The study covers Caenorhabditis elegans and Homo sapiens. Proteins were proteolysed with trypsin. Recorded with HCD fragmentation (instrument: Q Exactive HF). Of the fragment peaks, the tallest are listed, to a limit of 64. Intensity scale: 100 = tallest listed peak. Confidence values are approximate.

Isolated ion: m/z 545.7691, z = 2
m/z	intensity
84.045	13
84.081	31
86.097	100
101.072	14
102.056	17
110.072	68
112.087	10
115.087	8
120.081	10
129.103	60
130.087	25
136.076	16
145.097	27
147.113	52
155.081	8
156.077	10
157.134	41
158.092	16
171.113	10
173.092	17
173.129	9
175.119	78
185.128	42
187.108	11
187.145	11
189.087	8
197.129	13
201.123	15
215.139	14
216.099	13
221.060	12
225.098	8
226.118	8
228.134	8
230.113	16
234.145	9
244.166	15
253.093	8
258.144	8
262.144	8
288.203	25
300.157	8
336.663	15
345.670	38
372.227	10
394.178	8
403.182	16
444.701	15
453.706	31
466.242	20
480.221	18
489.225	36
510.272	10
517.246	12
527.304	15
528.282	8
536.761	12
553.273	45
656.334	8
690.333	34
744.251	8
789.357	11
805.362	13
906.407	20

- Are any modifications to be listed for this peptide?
  No.

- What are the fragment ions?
  86.097: immonium L/I, 110.072: immonium H, 112.087: immonium R-NH3, 120.081: immonium F, 145.097: int AT-CO, 155.081: int AT-H2O, 157.134: a2, 158.092: y1-NH3, 173.092: int AT, 175.119: y1, 185.128: b2, 225.098: int HS, 253.093: int DH, 336.663: y6-H2O 2+, 345.670: y6 2+, 394.178: y7-H2O 2+, 403.182: y7 2+, 444.701: y8-H2O 2+, 453.706: y8 2+, 466.242: y4, 480.221: y9-H2O 2+, 489.225: y9 2+, 536.761: p-H2O 2+, 553.273: y5, 690.333: y6, 805.362: y7, 906.407: y8

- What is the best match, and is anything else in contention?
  {"LATDHSGFSR": "99%"}

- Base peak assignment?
  It is immonium L/I at m/z 86.097: the immonium ion of leucine or isoleucine.

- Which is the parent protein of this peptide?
  Aminopeptidase (anp-1, Q22317, Caenorhabditis elegans), residues 914 to 923.

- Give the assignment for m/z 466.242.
  m/z: 466.242 | Ion: y4 | Description: the last 4 residues (GFSR), charge 1+